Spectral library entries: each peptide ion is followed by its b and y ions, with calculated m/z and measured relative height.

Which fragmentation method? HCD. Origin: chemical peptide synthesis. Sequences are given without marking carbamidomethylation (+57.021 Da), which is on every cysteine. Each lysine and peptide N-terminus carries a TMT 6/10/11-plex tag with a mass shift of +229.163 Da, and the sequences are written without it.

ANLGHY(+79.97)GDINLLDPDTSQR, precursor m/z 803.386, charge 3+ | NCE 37
```
* 703.337 -> 999 y6;
* 569.250 -> 949 b8 2+;
* 585.356 -> 410 b4;
* 491.257 -> 400 y4;
* 682.814 -> 380 b10 2+;
* 361.711 -> 290 b5 2+;
* 483.226 -> 190 b6 2+;
* 511.737 -> 140 b7 2+;
* 625.792 -> 130 b9 2+;
* 818.364 -> 130 y7;
* 722.415 -> 110 b5;
* 175.119 -> 100 y1;
* 415.250 -> 100 b2;
* 528.334 -> 90 b3;
* 931.448 -> 90 y8;
* 739.356 -> 60 b11 2+;
* 1158.575 -> 50 y10;
* 390.210 -> 40 y3;
* 1044.532 -> 40 y9;
* 301.207 -> 30 b1;
* 303.178 -> 30 y2;
* 606.284 -> 30 y5;
* 1137.493 -> 30 b8;
* 1271.659 -> 20 y11;
* 352.172 -> 10 y6 2+;
* 853.411 -> 10 b13 2+;
* 1364.620 -> 10 b10;
* 1443.707 -> 10 y13
```

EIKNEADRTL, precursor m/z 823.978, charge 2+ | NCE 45
```
* 359.213 -> 999 b1;
* 389.251 -> 819 y3;
* 472.297 -> 500 b2;
* 575.315 -> 200 y5;
* 629.856 -> 170 b7 2+;
* 536.824 -> 130 b5 2+;
* 572.342 -> 80 b6 2+;
* 829.555 -> 70 b3;
* 233.150 -> 60 y2;
* 818.400 -> 60 y7;
* 1258.704 -> 60 b7;
* 1288.742 -> 60 y9;
* 504.278 -> 50 y4;
* 704.357 -> 50 y6;
* 1072.640 -> 50 b5;
* 943.598 -> 40 b4;
* 132.102 -> 20 y1
```

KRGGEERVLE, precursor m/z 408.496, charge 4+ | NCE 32
```
* 148.060 -> 999 y1;
* 424.591 -> 615 b7 3+;
* 372.557 -> 346 b6 3+;
* 261.145 -> 269 y2;
* 329.543 -> 269 b5 3+;
* 645.357 -> 269 y5;
* 457.614 -> 192 b8 3+;
* 516.314 -> 192 y4;
* 558.332 -> 192 b6 2+;
* 248.515 -> 154 b2 3+;
* 294.218 -> 115 b1 2+;
* 495.309 -> 115 b9 3+;
* 888.442 -> 115 y8;
* 493.811 -> 77 b5 2+;
* 774.399 -> 77 y6;
* 831.421 -> 77 y7;
* 286.529 -> 38 b4 3+
```

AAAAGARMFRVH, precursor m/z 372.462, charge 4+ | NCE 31
```
* 372.244 -> 999 b2;
* 487.261 -> 679 y8 2+;
* 522.780 -> 519 y9 2+;
* 301.207 -> 500 b1;
* 443.282 -> 460 b3;
* 156.077 -> 240 y1;
* 558.298 -> 140 y10 2+;
* 348.855 -> 60 y9 3+;
* 411.568 -> 60 b10 3+;
* 689.355 -> 50 y5;
* 458.750 -> 40 y7 2+;
* 325.176 -> 30 y8 3+;
* 255.145 -> 20 y2;
* 396.214 -> 20 y11 3+;
* 538.797 -> 20 b9 2+;
* 593.817 -> 20 y11 2+
```

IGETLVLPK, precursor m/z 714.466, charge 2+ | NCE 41
```
* 473.328 -> 999 y2;
* 743.450 -> 519 b5;
* 842.518 -> 420 b6;
* 630.366 -> 370 b4;
* 529.318 -> 250 b3;
* 376.276 -> 220 y1;
* 343.254 -> 190 b1;
* 586.413 -> 170 y3;
* 955.603 -> 150 b7;
* 400.276 -> 90 b2;
* 685.481 -> 60 y4;
* 798.565 -> 30 y5;
* 899.613 -> 20 y6;
* 1085.677 -> 20 y8
```

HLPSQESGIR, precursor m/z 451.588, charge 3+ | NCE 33
```
* 367.229 -> 999 b1;
* 480.313 -> 999 b2;
* 776.390 -> 450 y7;
* 432.257 -> 410 y4;
* 175.119 -> 390 y1;
* 561.299 -> 380 y5;
* 437.225 -> 310 y8 2+;
* 689.358 -> 270 y6;
* 873.442 -> 130 y8;
* 664.398 -> 90 b4;
* 332.703 -> 80 b4 2+;
* 289.187 -> 70 b3 2+;
* 345.224 -> 70 y3;
* 396.732 -> 50 b5 2+;
* 461.253 -> 50 b6 2+;
* 240.660 -> 40 b2 2+;
* 184.118 -> 30 b1 2+;
* 288.203 -> 30 y2
```

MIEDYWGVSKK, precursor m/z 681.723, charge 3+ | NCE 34
```
* 663.403 -> 999 y7 2+;
* 718.364 -> 659 b4;
* 361.211 -> 380 b1;
* 841.980 -> 250 y10 2+;
* 488.831 -> 240 y5 2+;
* 376.276 -> 230 y1;
* 410.786 -> 210 y3 2+;
* 581.871 -> 180 y6 2+;
* 785.438 -> 180 y9 2+;
* 881.428 -> 180 b5;
* 474.295 -> 160 b2;
* 820.566 -> 160 y3;
* 720.916 -> 140 y8 2+;
* 603.337 -> 130 b3;
* 976.656 -> 110 y5;
* 460.321 -> 100 y4 2+;
* 367.270 -> 60 y2 2+;
* 834.447 -> 60 b10 2+;
* 1124.528 -> 60 b7;
* 733.534 -> 50 y2;
* 1067.507 -> 40 b6;
* 919.634 -> 30 y4;
* 1162.735 -> 30 y6;
* 1223.597 -> 30 b8
```

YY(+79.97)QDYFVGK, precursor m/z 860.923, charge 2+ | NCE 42
```
* 433.297 -> 999 y2;
* 879.349 -> 849 b4;
* 393.234 -> 759 b1;
* 532.366 -> 400 y3;
* 376.276 -> 350 y1;
* 636.263 -> 270 b2;
* 679.434 -> 260 y4;
* 842.497 -> 230 y5;
* 1042.412 -> 190 b5;
* 764.322 -> 150 b3;
* 1189.480 -> 120 b6;
* 957.524 -> 80 y6;
* 1085.583 -> 30 y7;
* 1288.549 -> 30 b7;
* 1328.613 -> 20 y8;
* 1345.570 -> 20 b8
```

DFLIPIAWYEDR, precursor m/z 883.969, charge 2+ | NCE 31
```
* 1049.505 -> 999 y8;
* 718.434 -> 949 b4;
* 605.350 -> 589 b3;
* 175.119 -> 330 y1;
* 345.197 -> 260 b1;
* 1162.589 -> 240 y9;
* 492.266 -> 230 b2;
* 1422.742 -> 210 y11;
* 290.146 -> 160 y2;
* 1275.673 -> 130 y10;
* 999.608 -> 120 b7;
* 1592.820 -> 110 b11;
* 928.570 -> 100 b6;
* 768.331 -> 60 y5;
* 839.368 -> 60 y6;
* 1477.793 -> 60 b10;
* 1185.687 -> 50 b8;
* 582.252 -> 40 y4;
* 815.486 -> 20 b5;
* 1348.750 -> 20 b9
```

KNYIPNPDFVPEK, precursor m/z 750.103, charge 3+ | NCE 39
```
* 602.371 -> 999 y3;
* 432.771 -> 709 b3 2+;
* 489.313 -> 380 b4 2+;
* 376.276 -> 360 y1;
* 351.239 -> 190 b2 2+;
* 701.440 -> 180 y4;
* 864.534 -> 150 b3;
* 594.861 -> 140 b6 2+;
* 700.901 -> 120 b8 2+;
* 505.318 -> 110 y2;
* 977.618 -> 100 b4;
* 301.689 -> 80 y3 2+;
* 587.428 -> 50 b1;
* 848.508 -> 40 y5;
* 1060.588 -> 30 y7;
* 294.218 -> 20 b1 2+;
* 537.839 -> 20 b5 2+;
* 692.887 -> 20 y10 2+;
* 1188.714 -> 20 b6;
* 643.387 -> 10 b7 2+;
* 963.535 -> 10 y6;
* 1271.683 -> 10 y9
```